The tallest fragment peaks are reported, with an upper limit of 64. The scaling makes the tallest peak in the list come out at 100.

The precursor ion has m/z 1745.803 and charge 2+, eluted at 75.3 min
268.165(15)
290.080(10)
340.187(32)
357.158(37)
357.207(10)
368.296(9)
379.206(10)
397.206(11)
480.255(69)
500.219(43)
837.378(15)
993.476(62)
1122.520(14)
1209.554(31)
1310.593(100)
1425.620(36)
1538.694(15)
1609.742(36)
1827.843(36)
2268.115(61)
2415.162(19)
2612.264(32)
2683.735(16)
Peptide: C(+57.02)YGPLEC(+57.02)PVFPTELAFALDTSEGVNQDTFGR
Confidence in the match: very likely, 90%
Protein: Collagen alpha-3(VI) chain (COL6A3, P12111)
Organism: Homo sapiens
Residues whose order the peaks leave open: C1-V9, P11-L14, A15-F16, G23-V24, N25-D27, F29-R31
What each peak is:
y3+	379.206
y4+	480.255
y7+	837.378
y9+	993.476
y10+	1122.520
y11+	1209.554
y12+	1310.593
y13+	1425.620
y14+	1538.694
y15+	1609.742
y17+	1827.843
y21+	2268.115
y22+	2415.162
GPL internal	268.165
EC(+57.02) internal	290.080
PLE internal	340.187
C(+57.02)PV internal	357.158
GPLE internal	397.206
PLEC(+57.02) internal	500.219

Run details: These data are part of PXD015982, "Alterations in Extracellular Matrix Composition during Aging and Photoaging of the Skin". The sample was prepared from Homo sapiens. Sample details: material: skin, inner arm (sun-protected); extract: cellular fraction (NaCl/CHAPS). Proteins were proteolysed with trypsin. The peptides were measured on LTQ Orbitrap Velos.